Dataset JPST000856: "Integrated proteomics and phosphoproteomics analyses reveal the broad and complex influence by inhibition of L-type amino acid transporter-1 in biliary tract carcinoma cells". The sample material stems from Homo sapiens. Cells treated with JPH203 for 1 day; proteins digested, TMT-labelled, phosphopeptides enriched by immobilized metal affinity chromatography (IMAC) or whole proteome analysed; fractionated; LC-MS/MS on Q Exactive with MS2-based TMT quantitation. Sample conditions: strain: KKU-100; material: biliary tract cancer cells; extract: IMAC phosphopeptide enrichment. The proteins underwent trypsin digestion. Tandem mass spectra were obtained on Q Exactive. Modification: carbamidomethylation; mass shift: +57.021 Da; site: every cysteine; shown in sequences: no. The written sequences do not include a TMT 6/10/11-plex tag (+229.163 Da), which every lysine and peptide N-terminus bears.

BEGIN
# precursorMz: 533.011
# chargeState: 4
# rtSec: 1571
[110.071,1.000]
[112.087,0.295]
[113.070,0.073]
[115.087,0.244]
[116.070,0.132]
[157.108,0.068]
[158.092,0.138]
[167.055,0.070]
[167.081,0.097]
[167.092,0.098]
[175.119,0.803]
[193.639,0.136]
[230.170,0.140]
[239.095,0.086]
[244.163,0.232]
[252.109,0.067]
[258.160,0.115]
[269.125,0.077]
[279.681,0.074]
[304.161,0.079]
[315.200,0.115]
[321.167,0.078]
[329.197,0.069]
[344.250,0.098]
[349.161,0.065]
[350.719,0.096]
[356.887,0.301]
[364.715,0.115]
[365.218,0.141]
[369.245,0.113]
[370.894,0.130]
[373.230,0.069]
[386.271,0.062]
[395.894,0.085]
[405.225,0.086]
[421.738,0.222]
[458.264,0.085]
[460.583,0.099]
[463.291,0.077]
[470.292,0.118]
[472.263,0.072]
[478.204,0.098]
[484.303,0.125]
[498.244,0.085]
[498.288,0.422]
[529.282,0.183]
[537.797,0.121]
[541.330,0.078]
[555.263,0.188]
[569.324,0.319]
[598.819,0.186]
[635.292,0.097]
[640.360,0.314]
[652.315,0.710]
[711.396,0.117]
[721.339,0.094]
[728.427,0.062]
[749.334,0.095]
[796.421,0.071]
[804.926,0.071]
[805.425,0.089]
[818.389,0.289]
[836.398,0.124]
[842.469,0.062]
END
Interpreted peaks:
y1 +R: 175.119
y2 +E: 304.161
y4 +GH: 498.244
y5 +G: 555.263
y6 +P: 652.315
b1 +R: 386.271
b1^2: 193.639
b2^2 +E: 258.160
b4^2 +AA: 329.197
b5 +A: 728.427
b5^2: 364.715
b6 +N: 842.469
b6^2: 421.738
b7^2 +T: 472.263
b8^2 +N: 529.282
b9^3 +R: 405.225
y1-H2O: 157.108
y1-NH3: 158.092
y6-NH3: 635.292
y7-H3PO4: 721.339
y8-H3PO4: 818.389
b2-NH3: 498.288
b3-NH3: 569.324
b4-NH3: 640.360
b5-NH3: 711.396
b9-NH3^2: 598.819
b14-NH3^2: 836.398
int. GGH: 252.109
int. PGGH: 349.161
int. PGGHE: 478.204
immonium H: 110.071
immonium R-NH3: 112.087
cleaved tag: 230.170
Suggested sequence: REAAANTNRPS(ph)PGGHER
How sure: confident, 98%
Runners-up: none
Modified residues: phosphorylation on S11 | Explained intensity: 67% | Cleavages seen: 13 of 16 | Source protein: Nuclear protein 1 (NUPR1, O60356) | Position in protein: 48-64 | Order not fixed by the main ion series: P10-S11, G14-H15